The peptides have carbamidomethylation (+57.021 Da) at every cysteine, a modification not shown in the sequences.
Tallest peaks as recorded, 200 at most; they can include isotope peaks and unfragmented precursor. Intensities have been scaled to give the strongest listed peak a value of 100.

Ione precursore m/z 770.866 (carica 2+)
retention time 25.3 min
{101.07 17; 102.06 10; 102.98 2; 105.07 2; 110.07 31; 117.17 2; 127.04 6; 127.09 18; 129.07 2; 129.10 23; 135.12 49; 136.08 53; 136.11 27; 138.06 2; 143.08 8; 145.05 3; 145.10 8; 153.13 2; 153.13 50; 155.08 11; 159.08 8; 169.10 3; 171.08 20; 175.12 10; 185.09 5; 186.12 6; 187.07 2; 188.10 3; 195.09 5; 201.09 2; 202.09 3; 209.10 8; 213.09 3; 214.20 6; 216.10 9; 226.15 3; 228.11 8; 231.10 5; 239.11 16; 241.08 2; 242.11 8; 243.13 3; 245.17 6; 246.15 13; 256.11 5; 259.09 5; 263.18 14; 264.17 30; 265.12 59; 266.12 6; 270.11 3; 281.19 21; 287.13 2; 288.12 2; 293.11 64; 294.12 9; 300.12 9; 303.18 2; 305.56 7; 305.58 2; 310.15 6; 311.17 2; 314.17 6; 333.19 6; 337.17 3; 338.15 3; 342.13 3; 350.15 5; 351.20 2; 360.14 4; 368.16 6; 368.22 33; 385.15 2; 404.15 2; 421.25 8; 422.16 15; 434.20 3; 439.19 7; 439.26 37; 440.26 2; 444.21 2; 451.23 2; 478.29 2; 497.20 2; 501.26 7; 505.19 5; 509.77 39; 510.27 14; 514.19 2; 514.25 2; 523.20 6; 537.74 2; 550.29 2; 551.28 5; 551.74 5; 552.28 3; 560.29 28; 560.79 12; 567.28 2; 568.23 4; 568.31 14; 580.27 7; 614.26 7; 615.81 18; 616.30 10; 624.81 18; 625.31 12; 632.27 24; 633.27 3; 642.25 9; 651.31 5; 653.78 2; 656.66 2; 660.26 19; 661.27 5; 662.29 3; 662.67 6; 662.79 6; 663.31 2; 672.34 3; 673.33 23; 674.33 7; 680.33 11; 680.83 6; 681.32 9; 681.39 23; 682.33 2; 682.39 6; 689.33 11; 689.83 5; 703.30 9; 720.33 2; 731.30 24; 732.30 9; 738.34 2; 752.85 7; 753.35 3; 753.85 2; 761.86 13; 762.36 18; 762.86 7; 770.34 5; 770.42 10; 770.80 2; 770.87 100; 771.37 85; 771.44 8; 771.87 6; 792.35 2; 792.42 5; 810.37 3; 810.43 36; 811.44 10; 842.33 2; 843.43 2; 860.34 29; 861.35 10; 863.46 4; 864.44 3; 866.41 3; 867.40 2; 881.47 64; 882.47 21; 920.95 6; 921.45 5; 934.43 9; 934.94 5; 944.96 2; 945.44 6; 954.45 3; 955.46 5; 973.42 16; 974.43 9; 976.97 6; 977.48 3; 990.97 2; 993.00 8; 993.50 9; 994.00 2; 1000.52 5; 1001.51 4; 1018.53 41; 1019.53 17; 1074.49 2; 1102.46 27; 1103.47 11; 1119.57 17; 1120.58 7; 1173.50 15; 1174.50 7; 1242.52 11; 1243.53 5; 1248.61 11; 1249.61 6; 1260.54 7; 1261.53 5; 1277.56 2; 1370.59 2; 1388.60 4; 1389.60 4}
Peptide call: YEETHAELEASQK(+6)
Chance of being right: 0.99
Close rivals: none close
Modified residues: a heavy SILAC label on K13; Formula: C59[13C]6H99N17O26; Explained intensity: 68%; Bonds covered: 12 of 12; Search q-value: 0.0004
What each peak is: Imm-Q 101.07, Imm-E 102.06, Imm-H 110.07, y1-H2O 135.12, Imm-Y 136.08, y1-NH3 136.11, y1 153.13, int. AS 159.08, int. SQ-CO 188.10, int. AE 201.09, int. HA 209.10, int. ET-H2O 213.09, int. SQ 216.10, int. ET 231.10, int. TH 239.11, int. EE-H2O 241.08, int. EL 243.13, int. EE 259.09, y2-H2O 263.18, y2-NH3 264.17, a2 265.12, a2+i 266.12, int. EAS-H2O 270.11, y2 281.19, int. ASQ 287.13, int. EAS 288.12, b2 293.11, b2+i 294.12, int. THA 310.15, int. AEL 314.17, int. HAE 338.15, int. EET-H2O 342.13, int. ETH-H2O 350.15, y3-NH3 351.20, int. EET 360.14, int. ETH 368.16, y3 368.22, b3-H2O 404.15, y4-H2O 421.25, b3 422.16, int. ETHA 439.19, y4 439.26, y4+i 440.26, int. HAEL 451.23, int. EETH 497.20, y9-NH3(2+) 501.26, b4-H2O 505.19, y9(2+) 509.77, y9(2+)+i 510.27, b4 523.20, y5-H2O 550.29, b9(2+) 551.74, y10(2+) 560.29, y10(2+)+i 560.79, y11-H2O(2+) 615.81, y11-H2O(2+)+i 616.30, y11(2+) 624.81, y11(2+)+i 625.31, a5 632.27, a5+i 633.27, b5-H2O 642.25, b5 660.26, b5+i 661.27, y12-H2O(2+) 680.33, y12-H2O(2+)+i 680.83, y6 681.39, y6+i 682.39, y12(2+) 689.33, y12(2+)+i 689.83, a6 703.30, b6 731.30, b6+i 732.30, p-H2O(2+) 761.86, p-H2O(2+)+i 762.36, p-H2O(2+)+2i 762.86, y7-H2O 792.42, y7 810.43, y7+i 811.44, b7-H2O 842.33, b7 860.34, b7+i 861.35, y8-H2O 863.46, y8-NH3 864.44, y8 881.47, y8+i 882.47, b8 973.42, b8+i 974.43, y9-H2O 1000.52, y9 1018.53, y9+i 1019.53, b9 1102.46, b9+i 1103.47, y10 1119.57, y10+i 1120.58, b10 1173.50, b10+i 1174.50, b11-H2O 1242.52, b11-H2O+i 1243.53, y11 1248.61, y11+i 1249.61, b11 1260.54, b11+i 1261.53, b12-H2O 1370.59, b12 1388.60, b12+i 1389.60

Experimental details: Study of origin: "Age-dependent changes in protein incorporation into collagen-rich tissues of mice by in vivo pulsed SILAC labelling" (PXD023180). The specimen is from Mus musculus. Sample conditions: treatment: pulsed SILAC heavy lysine diet. Protein digestion was performed with trypsin. Fragmentation was done with HCD.